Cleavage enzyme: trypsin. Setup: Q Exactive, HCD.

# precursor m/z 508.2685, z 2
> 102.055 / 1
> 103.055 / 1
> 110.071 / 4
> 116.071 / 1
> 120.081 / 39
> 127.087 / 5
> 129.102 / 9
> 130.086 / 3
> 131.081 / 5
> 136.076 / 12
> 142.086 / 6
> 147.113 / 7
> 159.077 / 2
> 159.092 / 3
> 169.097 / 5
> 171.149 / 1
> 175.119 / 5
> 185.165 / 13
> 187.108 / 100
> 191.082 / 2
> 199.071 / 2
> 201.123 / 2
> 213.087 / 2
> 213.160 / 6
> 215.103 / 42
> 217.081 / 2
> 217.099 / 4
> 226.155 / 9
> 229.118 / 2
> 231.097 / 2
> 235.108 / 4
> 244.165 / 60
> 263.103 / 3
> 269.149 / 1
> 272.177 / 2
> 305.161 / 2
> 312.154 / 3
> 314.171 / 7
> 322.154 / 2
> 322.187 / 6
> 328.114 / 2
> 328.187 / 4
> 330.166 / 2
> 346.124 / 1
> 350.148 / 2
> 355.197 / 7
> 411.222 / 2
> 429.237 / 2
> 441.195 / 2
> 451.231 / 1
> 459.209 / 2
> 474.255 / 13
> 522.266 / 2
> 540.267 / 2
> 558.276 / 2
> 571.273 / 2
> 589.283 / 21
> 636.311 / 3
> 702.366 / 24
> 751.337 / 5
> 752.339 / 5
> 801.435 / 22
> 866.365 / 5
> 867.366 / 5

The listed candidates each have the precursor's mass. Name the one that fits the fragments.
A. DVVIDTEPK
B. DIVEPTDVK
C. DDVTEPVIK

Choice A (DVVIDTEPK).

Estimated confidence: almost certain
Matched peaks:
147.11	y1+
244.17	y2+
474.26	y4+
589.28	y5+
702.37	y6+
801.44	y7+
215.10	b2+
314.17	b3+
129.10	y1-H2O+
130.09	y1-NH3+
226.16	y2-H2O+
355.20	y3-H2O+
229.12	y4-NH3++
571.27	y5-H2O+
187.11	a2+
185.17	internal VI-CO
199.07	internal DT-H2O
213.09	internal TE-H2O
213.16	internal VI
217.08	internal DT
231.10	internal TE
312.15	internal IDT-H2O
328.11	internal DTE-H2O
328.19	internal VID
330.17	internal IDT
346.12	internal DTE
429.24	internal VIDT
459.21	internal IDTE
102.06	imm(E)